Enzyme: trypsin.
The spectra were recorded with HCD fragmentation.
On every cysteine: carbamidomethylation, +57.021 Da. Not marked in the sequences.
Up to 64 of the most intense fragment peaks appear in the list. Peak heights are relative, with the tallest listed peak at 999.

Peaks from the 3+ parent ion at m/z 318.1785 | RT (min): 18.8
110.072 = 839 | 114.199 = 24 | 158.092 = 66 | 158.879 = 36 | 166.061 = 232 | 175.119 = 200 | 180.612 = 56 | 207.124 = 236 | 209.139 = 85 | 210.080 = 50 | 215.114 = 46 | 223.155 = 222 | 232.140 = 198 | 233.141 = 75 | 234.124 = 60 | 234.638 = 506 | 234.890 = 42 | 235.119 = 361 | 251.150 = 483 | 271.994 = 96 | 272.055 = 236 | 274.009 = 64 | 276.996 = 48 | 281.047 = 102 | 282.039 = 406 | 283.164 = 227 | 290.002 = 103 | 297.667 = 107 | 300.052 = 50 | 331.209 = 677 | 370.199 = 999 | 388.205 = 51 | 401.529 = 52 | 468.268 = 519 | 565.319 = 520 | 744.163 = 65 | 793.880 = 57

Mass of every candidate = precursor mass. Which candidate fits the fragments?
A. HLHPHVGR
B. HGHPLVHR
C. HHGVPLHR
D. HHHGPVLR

Candidate A: HLHPHVGR.

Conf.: 99%
Marked peaks:
370.199	b3-H2O
110.072	Imm-H
331.209	y3
565.319	y5
468.268	y4
234.638	y4(2+)
251.150	b2
235.119	internal-HP
207.124	internal-HP-CO
283.164	y5(2+)
223.155	a2
175.119	y1
232.140	y2
233.141	b2-H2O
158.092	y1-NH3
388.205	b3
215.114	y2-NH3